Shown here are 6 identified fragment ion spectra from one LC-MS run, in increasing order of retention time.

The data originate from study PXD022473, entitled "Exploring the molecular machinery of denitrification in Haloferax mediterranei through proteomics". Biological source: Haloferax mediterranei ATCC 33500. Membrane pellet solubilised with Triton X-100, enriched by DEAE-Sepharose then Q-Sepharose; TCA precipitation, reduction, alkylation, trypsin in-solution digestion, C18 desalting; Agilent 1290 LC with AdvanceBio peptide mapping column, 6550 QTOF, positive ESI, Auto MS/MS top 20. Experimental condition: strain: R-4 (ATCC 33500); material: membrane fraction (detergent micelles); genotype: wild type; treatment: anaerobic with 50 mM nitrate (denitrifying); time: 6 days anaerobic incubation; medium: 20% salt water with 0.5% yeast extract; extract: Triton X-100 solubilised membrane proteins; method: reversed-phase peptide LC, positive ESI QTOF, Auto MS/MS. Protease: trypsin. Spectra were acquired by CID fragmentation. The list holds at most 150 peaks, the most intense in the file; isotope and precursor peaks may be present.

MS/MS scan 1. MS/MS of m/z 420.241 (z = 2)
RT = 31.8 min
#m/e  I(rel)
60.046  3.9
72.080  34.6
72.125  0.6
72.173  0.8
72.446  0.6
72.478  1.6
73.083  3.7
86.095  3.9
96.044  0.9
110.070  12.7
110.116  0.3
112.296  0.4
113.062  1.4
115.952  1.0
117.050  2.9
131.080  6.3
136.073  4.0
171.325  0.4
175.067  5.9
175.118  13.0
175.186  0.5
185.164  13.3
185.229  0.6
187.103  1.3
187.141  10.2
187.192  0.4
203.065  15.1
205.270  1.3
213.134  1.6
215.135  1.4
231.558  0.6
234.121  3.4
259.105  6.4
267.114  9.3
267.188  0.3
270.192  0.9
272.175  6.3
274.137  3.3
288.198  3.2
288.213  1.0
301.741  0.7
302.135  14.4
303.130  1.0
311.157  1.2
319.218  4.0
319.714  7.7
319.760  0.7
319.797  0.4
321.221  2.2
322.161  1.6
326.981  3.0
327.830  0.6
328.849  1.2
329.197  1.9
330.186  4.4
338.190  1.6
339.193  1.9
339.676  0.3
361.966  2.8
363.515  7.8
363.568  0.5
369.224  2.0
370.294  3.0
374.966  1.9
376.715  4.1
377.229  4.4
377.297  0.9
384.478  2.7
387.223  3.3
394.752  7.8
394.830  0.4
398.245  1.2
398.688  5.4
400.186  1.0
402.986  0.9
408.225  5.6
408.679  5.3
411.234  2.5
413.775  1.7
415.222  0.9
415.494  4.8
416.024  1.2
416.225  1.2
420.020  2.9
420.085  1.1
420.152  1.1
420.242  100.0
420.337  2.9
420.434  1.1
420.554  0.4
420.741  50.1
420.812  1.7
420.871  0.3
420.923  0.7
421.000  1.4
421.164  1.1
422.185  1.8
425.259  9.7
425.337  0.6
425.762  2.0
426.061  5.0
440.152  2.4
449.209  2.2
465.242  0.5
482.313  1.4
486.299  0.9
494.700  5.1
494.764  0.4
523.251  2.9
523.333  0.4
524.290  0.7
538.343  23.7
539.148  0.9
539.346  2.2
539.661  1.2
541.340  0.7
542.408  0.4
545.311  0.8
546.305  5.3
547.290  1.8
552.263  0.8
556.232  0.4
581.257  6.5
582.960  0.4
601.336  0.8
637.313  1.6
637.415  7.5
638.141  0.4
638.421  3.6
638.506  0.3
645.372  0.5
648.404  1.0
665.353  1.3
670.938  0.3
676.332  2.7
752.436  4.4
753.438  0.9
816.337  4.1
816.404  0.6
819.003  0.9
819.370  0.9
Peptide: SDVLHIR - almost certain, 99%
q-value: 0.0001; Precursor neutral mass: 838.467 Da
Fragment matches: y1 at 175.118; y2 at 288.198; y3 at 425.259; y4 at 538.343; y5 at 637.415; y6 at 752.436; y6^2 at 376.715; b2 at 203.065; b3 at 302.135; b4 at 415.222; b6 at 665.353; y2-H2O at 270.192; y3-NH3 at 408.225; a1 at 60.046; a2 at 175.067; a3 at 274.137; a4 at 387.223; precursor-H2O^2 at 411.234; internal DVLH at 465.242; imm(V) at 72.080; imm(L/I) at 86.095; imm(H) at 110.070; y4 M+1 at 539.346; y5 M+1 at 638.421; y6 M+1 at 753.438

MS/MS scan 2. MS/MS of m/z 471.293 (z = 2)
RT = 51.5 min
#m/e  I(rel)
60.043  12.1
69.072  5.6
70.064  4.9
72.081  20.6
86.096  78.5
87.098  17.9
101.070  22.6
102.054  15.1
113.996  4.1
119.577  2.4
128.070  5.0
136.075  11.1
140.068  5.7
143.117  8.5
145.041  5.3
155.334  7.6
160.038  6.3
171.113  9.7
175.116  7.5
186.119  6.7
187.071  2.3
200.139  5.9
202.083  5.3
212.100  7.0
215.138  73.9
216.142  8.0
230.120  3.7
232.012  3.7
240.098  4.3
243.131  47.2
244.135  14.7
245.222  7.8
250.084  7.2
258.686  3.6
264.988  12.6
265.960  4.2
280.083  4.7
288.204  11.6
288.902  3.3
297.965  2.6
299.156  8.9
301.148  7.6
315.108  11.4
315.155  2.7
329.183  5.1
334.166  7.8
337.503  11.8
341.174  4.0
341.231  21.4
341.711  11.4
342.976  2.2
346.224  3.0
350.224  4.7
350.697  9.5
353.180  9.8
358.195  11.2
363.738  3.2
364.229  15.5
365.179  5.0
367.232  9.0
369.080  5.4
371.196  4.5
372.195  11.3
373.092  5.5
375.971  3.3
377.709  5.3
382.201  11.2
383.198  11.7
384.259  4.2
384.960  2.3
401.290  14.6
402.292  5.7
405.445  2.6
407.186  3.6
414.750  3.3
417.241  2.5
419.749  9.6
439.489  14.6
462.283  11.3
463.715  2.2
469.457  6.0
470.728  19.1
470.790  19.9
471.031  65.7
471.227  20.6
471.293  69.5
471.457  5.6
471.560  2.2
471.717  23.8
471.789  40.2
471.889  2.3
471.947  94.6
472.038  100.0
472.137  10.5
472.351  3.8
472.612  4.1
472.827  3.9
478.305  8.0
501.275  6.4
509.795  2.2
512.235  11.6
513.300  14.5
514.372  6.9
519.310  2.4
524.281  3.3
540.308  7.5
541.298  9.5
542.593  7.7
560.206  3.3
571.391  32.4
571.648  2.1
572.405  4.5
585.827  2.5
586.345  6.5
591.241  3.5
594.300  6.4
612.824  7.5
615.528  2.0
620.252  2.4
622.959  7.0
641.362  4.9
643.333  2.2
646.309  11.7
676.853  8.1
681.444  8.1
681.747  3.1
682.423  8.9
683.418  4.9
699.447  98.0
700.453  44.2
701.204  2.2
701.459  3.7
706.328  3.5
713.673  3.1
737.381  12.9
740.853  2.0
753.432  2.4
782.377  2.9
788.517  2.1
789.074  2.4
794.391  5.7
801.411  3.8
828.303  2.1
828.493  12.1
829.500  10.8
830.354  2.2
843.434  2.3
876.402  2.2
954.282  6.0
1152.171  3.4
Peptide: LEQGLILR - almost certain, 99%
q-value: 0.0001; Protein's organism: Haloferax mediterranei; Precursor neutral mass: 940.571 Da
Fragment matches: y1 at 175.116; y2 at 288.204; y3 at 401.290; y4 at 514.372; y5 at 571.391; y6 at 699.447; y6^2 at 350.224; y7 at 828.493; y7^2 at 414.750; b2 at 243.131; b3 at 371.196; b5 at 541.298; y3-NH3 at 384.259; y6-NH3 at 682.423; y6-NH3^2 at 341.711; b3-H2O at 353.180; b5-NH3 at 524.281; a2 at 215.138; a5 at 513.300; precursor-H2O^2 at 462.283; precursor^2 at 471.293; internal GL-CO at 143.117; internal GL at 171.113; imm(L/I) at 86.096; imm(Q) at 101.070; imm(E) at 102.054; imm(L/I) M+1 at 87.098; a2 M+1 at 216.142; b2 M+1 at 244.135; y3 M+1 at 402.292; y6 M+1 at 700.453; y6 M+2 at 701.459; y7 M+1 at 829.500

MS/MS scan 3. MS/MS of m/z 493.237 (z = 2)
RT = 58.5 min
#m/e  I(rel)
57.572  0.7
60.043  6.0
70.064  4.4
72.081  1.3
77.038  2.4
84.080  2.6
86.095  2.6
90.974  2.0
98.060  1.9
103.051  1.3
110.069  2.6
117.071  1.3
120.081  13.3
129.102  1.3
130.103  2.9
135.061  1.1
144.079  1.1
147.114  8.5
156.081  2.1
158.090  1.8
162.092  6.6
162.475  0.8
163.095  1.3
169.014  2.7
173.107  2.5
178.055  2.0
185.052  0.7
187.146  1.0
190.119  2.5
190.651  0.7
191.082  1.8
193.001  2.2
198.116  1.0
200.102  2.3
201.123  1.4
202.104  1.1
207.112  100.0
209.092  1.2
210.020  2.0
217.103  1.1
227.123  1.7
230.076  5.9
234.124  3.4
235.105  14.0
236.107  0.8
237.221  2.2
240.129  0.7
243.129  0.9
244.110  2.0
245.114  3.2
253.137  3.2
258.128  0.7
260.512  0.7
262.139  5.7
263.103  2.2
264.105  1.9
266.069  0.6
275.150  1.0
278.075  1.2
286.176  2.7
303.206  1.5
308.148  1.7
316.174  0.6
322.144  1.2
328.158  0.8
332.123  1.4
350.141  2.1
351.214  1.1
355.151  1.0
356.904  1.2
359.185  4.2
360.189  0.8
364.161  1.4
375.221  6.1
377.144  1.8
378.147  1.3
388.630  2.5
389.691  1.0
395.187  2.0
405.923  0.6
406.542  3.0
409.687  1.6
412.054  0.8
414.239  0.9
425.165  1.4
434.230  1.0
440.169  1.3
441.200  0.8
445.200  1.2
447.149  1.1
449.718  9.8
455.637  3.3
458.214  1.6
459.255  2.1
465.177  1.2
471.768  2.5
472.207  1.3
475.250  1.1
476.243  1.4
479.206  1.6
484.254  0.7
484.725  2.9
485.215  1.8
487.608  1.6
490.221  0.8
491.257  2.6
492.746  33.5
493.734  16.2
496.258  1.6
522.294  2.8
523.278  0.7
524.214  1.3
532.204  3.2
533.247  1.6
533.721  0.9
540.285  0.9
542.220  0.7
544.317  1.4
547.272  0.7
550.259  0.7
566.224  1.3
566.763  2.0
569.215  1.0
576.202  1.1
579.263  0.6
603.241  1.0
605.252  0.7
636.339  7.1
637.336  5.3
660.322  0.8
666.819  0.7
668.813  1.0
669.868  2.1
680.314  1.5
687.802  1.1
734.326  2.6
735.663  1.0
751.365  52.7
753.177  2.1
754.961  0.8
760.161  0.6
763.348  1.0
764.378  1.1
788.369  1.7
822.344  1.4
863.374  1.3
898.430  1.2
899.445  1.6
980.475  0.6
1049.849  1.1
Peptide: SFDNFLDK - almost certain, 99%
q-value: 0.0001; Protein's organism: Haloferax mediterranei; Precursor neutral mass: 984.459 Da
Fragment matches: y1 at 147.114; y2 at 262.139; y3 at 375.221; y4 at 522.294; y5 at 636.339; y6 at 751.365; y7 at 898.430; y7^2 at 449.718; b2 at 235.105; b3 at 350.141; y1-H2O at 129.102; y2-NH3 at 245.114; y4-NH3^2 at 253.137; y6-NH3 at 734.326; y7-NH3^2 at 441.200; b3-H2O at 332.123; b4-NH3 at 447.149; b7-NH3 at 822.344; a2 at 207.112; a3 at 322.144; precursor-NH3^2 at 484.725; internal DN at 230.076; internal FD at 263.103; internal FDN at 377.144; internal FDNF at 524.214; imm(K-NH3) at 84.080; imm(L/I) at 86.095; imm(F) at 120.081; b2 M+1 at 236.107

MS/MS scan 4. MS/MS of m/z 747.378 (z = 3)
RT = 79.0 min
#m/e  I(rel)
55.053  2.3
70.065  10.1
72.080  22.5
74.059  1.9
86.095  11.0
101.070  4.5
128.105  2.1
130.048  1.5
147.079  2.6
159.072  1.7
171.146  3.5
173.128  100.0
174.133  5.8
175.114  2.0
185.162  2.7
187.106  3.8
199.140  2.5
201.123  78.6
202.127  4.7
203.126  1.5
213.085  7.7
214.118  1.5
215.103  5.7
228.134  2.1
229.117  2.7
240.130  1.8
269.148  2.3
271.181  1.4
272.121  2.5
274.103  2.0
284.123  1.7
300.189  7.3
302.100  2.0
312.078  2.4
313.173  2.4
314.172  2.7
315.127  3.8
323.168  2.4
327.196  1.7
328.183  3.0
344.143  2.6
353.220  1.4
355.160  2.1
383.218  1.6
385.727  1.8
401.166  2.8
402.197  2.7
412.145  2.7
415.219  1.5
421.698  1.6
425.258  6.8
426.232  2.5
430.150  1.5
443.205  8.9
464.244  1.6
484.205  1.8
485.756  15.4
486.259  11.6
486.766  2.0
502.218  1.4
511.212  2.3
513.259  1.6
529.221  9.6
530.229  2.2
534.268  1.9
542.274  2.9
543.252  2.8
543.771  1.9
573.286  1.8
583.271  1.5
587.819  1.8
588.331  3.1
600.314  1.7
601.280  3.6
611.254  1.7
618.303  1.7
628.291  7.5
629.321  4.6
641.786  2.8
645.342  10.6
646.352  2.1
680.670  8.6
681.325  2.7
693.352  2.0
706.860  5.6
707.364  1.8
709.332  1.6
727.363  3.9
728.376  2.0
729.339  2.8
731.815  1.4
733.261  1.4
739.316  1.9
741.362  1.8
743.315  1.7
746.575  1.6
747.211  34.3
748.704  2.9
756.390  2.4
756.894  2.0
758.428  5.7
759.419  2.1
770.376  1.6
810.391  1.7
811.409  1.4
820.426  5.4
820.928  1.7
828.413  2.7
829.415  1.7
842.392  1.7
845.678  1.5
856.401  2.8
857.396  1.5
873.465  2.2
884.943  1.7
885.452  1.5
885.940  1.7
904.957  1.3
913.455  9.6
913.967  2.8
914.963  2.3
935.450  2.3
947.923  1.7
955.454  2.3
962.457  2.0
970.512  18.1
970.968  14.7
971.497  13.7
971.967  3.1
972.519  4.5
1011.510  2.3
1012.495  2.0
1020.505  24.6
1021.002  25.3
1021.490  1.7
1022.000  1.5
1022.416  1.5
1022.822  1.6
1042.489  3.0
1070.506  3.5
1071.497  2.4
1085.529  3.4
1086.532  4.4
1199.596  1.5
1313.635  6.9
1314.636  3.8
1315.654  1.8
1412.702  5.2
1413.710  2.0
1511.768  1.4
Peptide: TVVDGEQVVDLDPDIGYLHR - almost certain, 99%
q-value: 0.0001; Protein's organism: Haloferax mediterranei; Precursor neutral mass: 2239.112 Da
Fragment matches: y3 at 425.258; y4 at 588.331; y5 at 645.342; y6 at 758.428; y7 at 873.465; y8 at 970.512; y8^2 at 485.756; y9 at 1085.529; y11 at 1313.635; y12 at 1412.702; y12^2 at 706.860; y13 at 1511.768; y13^2 at 756.390; y14^2 at 820.426; y15^2 at 884.943; y16^2 at 913.455; y17^2 at 970.968; y18^2 at 1020.505; y18^3 at 680.670; b2 at 201.123; b3 at 300.189; b4 at 415.219; b6 at 601.280; b7 at 729.339; b8 at 828.413; b10 at 1042.489; y9-H2O^2 at 534.268; y14-H2O^2 at 811.409; y16-NH3^2 at 904.957; y17-NH3^2 at 962.457; y18-H2O^2 at 1011.510; b6-H2O at 583.271; b8-H2O at 810.391; a1 at 74.059; a2 at 173.128; a6 at 573.286; precursor-H2O^3 at 741.362; internal VD-CO at 187.106; internal DP at 213.085; internal VD at 215.103; internal QV at 228.134; internal DL at 229.117; internal VDG at 272.121; internal VVD at 314.172; internal GEQ at 315.127; internal VDL at 328.183; internal DLD at 344.143; internal VDGE at 401.166; imm(P) at 70.065; imm(V) at 72.080; imm(L/I) at 86.095; imm(Q) at 101.070; a2 M+1 at 174.133; b2 M+1 at 202.127; y8^2 M+1 at 486.259; y8^2 M+2 at 486.766; y12^2 M+1 at 707.364; y13^2 M+1 at 756.894; y14^2 M+1 at 820.928; b8 M+1 at 829.415; y15^2 M+1 at 885.452; y18^2 M+1 at 1021.002; y9 M+1 at 1086.532; y11 M+1 at 1314.636; y12 M+1 at 1413.710

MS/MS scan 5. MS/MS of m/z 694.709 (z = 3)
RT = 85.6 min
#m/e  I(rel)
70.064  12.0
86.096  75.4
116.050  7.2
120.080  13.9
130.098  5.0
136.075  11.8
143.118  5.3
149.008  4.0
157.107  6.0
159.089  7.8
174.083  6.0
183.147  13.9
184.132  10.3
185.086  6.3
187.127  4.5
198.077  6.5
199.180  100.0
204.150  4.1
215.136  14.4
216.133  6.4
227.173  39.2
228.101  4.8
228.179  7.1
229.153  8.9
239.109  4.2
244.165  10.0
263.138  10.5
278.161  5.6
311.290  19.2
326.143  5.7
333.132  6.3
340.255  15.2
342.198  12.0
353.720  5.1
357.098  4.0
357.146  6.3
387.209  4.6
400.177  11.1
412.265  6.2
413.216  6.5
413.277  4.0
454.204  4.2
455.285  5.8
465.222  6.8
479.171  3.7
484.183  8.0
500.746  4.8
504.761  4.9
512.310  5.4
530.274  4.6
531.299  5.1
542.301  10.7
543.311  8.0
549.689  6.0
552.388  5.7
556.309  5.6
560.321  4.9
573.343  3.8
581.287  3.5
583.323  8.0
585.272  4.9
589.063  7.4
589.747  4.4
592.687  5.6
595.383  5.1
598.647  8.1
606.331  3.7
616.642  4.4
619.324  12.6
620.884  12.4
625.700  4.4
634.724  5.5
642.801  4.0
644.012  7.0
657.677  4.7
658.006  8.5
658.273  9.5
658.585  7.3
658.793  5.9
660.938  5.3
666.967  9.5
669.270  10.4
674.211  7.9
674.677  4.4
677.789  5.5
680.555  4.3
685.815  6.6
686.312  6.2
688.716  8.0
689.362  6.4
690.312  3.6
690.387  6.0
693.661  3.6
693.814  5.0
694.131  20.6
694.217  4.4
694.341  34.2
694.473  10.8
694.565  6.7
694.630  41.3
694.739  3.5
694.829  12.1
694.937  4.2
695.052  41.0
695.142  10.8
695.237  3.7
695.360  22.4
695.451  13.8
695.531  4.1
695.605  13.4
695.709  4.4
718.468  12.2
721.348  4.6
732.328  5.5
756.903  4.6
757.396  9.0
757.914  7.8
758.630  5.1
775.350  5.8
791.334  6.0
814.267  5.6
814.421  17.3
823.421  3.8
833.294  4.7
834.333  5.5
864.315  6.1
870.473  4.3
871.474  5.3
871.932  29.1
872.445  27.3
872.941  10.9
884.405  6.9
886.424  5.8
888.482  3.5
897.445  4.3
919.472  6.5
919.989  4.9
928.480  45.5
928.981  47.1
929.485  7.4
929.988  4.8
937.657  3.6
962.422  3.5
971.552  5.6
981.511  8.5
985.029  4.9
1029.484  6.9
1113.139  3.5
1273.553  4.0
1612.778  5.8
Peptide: LLLDDGSWVLVRPSGTEPK - highly likely, 90%
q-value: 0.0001; Protein's organism: Haloferax mediterranei; Precursor neutral mass: 2081.105 Da
Fragment matches: y2 at 244.165; y8 at 871.474; y10^2 at 542.301; y14^2 at 756.903; y15^2 at 814.421; y16^2 at 871.932; y17^2 at 928.480; y17^3 at 619.324; y18^2 at 985.029; b2 at 227.173; b3 at 340.255; b4 at 455.285; b17^2 at 919.989; y11-NH3^2 at 583.323; y17-H2O^2 at 919.472; b9-H2O at 981.511; a2 at 199.180; precursor-H2O^3 at 688.716; internal LLD at 342.198; imm(P) at 70.064; imm(L/I) at 86.096; imm(W) at 159.089; b2 M+1 at 228.179; y17^2 M+1 at 928.981; y17^2 M+2 at 929.485; y17^2 M+3 at 929.988

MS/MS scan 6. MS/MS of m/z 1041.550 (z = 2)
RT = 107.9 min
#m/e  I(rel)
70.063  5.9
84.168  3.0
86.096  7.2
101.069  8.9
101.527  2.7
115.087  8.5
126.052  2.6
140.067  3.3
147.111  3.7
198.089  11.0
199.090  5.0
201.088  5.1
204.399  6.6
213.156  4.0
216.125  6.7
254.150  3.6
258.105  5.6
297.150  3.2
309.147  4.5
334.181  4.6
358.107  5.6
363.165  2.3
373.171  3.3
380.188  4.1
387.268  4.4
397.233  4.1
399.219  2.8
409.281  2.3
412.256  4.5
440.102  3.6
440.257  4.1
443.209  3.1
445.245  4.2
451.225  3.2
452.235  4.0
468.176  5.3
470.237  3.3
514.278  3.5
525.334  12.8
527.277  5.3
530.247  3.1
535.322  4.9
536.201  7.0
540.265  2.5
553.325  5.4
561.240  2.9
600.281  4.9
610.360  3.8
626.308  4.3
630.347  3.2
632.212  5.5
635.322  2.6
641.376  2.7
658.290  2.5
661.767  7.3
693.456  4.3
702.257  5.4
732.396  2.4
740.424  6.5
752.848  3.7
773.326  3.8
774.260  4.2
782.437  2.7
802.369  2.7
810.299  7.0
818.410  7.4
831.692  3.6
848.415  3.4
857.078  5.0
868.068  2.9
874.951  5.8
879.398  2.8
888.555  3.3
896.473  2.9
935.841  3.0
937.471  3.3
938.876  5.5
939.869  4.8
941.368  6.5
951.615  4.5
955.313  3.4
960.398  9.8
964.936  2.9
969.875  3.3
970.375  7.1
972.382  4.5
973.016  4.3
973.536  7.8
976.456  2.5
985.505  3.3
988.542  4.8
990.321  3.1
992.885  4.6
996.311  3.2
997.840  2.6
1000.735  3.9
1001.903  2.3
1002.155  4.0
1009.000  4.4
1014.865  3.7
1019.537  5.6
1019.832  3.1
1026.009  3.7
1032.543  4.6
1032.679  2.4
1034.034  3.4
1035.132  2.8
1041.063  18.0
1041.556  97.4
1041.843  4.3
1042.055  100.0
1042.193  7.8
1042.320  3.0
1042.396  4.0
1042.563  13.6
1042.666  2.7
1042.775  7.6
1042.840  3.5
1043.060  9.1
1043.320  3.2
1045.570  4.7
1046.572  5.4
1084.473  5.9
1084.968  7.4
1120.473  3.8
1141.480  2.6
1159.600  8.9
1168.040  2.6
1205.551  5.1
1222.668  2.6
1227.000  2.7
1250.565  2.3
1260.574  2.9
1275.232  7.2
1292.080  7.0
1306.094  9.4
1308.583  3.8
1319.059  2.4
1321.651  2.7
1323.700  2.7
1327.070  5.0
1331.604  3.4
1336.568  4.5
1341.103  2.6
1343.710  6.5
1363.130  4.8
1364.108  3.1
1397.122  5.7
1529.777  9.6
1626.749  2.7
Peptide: LPQTLGEALDALETNEVLR - highly likely, 90%
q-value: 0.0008; Protein's organism: Haloferax mediterranei; Precursor neutral mass: 2081.085 Da
Fragment matches: y3 at 387.268; y5 at 630.347; y8 at 973.536; y10 at 1159.600; y12 at 1343.710; y14 at 1529.777; b4 at 440.257; b5 at 553.325; b6 at 610.360; b12 at 1222.668; y9-NH3^2 at 514.278; b5-H2O at 535.322; a4 at 412.256; precursor-H2O^2 at 1032.543; precursor^2 at 1041.556; imm(P) at 70.063; imm(L/I) at 86.096; imm(Q) at 101.069; precursor^2 M+1 at 1042.055